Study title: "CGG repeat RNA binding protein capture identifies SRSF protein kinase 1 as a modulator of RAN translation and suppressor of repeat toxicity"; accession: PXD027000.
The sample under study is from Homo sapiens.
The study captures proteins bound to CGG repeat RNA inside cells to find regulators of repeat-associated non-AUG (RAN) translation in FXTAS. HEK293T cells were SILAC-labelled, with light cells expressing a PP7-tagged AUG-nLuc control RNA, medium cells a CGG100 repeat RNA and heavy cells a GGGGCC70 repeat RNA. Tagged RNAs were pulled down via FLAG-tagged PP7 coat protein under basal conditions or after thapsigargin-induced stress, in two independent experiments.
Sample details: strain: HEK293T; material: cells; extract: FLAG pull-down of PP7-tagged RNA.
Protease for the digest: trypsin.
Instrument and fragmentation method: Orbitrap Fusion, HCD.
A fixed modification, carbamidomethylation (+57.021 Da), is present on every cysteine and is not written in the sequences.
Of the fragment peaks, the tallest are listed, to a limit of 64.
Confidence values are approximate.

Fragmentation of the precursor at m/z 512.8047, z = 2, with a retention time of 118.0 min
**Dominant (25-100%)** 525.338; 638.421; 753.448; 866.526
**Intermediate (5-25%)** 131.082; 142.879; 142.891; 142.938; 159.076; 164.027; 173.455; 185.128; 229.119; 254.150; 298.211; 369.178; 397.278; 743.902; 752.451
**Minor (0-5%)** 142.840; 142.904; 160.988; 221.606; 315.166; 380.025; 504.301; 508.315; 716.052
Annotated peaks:
- y1, 185.128
- y2, 298.211
- y3, 397.278
- y4, 525.338
- y5, 638.421
- y6, 753.448
- y7, 866.526
- b2, 159.076
- y4-NH3, 508.315
- b3-H2O, 254.150
- b4-H2O, 369.178
- a2, 131.082
- internal LD, 229.119
Top hit: GTLDLQVIR[+10.0083] (near certain, 99%)
Mods: a heavy SILAC label on R9
Precursor mass error: -0.4 ppm
Share of listed intensity explained: 79%
Bond coverage: 7 of 8
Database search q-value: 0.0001
Source protein: Spindlin interactor and repressor of chromatin-binding protein (SPINDOC, Q9BUA3)
Order not shown by the fragments: G1-T2